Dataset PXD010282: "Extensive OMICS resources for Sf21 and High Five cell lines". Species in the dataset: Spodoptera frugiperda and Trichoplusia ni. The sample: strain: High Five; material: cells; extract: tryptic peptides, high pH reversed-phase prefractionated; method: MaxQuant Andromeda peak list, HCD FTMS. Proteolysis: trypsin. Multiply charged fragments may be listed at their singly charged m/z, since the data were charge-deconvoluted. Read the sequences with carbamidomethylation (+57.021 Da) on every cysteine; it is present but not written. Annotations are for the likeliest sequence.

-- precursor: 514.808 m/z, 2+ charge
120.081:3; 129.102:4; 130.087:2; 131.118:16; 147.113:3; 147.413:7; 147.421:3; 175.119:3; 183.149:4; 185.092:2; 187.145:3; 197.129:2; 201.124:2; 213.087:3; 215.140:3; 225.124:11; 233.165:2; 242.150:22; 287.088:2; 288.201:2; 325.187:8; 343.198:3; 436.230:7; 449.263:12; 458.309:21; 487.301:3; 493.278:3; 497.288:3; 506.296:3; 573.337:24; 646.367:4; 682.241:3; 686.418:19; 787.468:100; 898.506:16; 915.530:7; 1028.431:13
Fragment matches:
- y1 +R, 175.119
- y2 +L, 288.201
- y4 +GL, 458.309
- y5 +D, 573.337
- y6 +L, 686.418
- y7 +T, 787.468
- y8 +Q, 915.530
- b2 +LQ, 242.150
- b3 +T, 343.198
- y8-NH3, 898.506
- y8-H2O 2+, 449.263
- b2-NH3, 225.124
- b3-H2O, 325.187
- p-NH3 2+, 506.296
- int. TL-CO, 187.145
- int. TL-H2O, 197.129
- int. TL, 215.140
Proposed peptides:
1. LQTLDGLLR [0.99]
Theoretical neutral mass: 1027.6026 Da
Cleavages seen: 7 of 8
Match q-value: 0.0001
Precursor neutral mass: 1027.601 Da
Order taken from the database: G6-L7